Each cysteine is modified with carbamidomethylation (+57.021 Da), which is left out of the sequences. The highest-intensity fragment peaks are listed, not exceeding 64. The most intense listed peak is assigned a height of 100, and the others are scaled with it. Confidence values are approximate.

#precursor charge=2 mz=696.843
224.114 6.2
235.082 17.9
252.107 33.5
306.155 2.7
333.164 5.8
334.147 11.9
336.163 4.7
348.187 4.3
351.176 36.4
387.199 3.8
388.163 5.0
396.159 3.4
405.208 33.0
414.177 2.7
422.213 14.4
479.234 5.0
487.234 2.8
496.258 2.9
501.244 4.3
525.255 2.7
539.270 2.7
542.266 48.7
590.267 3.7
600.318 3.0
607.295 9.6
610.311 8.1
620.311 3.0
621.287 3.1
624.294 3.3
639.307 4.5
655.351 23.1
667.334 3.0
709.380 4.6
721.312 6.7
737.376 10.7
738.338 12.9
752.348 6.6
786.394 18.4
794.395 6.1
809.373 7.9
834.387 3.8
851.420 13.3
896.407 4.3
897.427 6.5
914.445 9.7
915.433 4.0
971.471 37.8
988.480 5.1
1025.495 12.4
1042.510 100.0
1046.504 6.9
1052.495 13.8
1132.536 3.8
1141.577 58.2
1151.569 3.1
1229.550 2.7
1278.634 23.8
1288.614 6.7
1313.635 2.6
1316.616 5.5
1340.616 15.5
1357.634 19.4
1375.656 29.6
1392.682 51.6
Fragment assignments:
m/z 348.19: y4+
m/z 405.21: y5+ +G
m/z 542.27: y6+ +H
m/z 655.35: y7+ +L
m/z 786.39: y8+ +M
m/z 914.45: y9+ +Q
m/z 971.47: y10+ +G
m/z 1042.51: y11+ +A
m/z 1141.58: y12+ +V
m/z 1278.63: y13+ +H
m/z 252.11: b2+ +NH
m/z 351.18: b3+ +V
m/z 422.21: b4+ +A
m/z 479.23: b5+ +G
m/z 607.30: b6+ +Q
m/z 738.34: b7+ +M
m/z 851.42: b8+ +L
m/z 988.48: b9+ +H
m/z 387.20: y5-H2O+
m/z 897.43: y9-NH3+
m/z 235.08: b2-NH3+
m/z 333.16: b3-H2O+
m/z 334.15: b3-NH3+
m/z 590.27: b6-NH3+
m/z 721.31: b7-NH3+
m/z 834.39: b8-NH3+
m/z 1229.55: b13-NH3+
m/z 224.11: a2+
m/z 1392.68: precursor+
m/z 388.16: int AGQM
Putative IDs:
#1 NHVAGQMLHGGGSK, 99%
PTMs: none; Elemental formula: C57H93N21O18S; Calculated monoisotopic mass: 1391.6728 Da; Protein: Carnitine O-acetyltransferase (Crat, P47934); Taxon: Mus musculus; Neutral mass: 1391.671 Da

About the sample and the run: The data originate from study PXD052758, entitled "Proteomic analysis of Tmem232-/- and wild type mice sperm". The sample was sourced from Mus musculus. Cleavage enzyme: trypsin. These spectra were measured on timsTOF Pro. The software merged each recognised isotope cluster into one peak at charge 1.